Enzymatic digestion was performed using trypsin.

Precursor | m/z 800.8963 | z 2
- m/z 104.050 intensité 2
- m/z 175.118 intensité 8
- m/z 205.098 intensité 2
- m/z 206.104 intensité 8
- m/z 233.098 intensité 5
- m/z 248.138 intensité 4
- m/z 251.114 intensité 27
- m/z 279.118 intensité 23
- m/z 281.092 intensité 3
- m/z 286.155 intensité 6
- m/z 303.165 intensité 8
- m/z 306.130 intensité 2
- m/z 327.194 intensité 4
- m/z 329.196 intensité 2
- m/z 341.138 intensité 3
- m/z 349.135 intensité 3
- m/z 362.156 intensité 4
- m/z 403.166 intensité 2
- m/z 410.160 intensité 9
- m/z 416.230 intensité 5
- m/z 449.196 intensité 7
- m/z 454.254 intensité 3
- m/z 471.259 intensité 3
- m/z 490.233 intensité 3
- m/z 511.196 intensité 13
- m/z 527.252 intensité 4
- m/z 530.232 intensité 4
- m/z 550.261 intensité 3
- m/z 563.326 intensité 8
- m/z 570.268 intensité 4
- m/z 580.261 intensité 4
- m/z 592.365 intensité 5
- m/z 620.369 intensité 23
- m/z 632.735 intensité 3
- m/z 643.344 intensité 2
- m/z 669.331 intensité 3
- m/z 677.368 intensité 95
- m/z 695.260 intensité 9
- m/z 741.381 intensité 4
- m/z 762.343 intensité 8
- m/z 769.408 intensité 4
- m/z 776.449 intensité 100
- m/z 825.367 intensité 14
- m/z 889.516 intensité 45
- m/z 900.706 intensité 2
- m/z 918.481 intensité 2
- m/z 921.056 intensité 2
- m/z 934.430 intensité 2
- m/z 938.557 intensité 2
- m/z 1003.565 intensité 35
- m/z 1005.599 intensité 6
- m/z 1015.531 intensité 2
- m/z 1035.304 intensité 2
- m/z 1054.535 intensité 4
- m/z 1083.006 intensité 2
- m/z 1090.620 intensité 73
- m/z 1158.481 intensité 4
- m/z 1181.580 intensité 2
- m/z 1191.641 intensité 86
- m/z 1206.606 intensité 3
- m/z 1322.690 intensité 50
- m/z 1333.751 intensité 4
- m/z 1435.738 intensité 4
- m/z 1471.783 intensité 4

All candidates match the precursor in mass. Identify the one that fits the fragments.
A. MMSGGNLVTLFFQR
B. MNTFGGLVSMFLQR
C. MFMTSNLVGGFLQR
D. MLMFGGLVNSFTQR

(C)
Matched fragment ions of the b and y series: 1 for A, 2 for B, 13 for C and 2 for D.

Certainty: high, 99%
Fragment annotation: 776.449: y7, 677.368: y6, 1191.641: y11, 1090.620: y10, 1322.690: y12, 889.516: y8, 1003.565: y9, 279.118: b2, 825.367: b7, 511.196: b4, 410.160: b3, 695.260: b6-17, 175.118: y1, 563.326: y4, 286.155: y2-17, 205.098: int. GF, 104.050: M immonium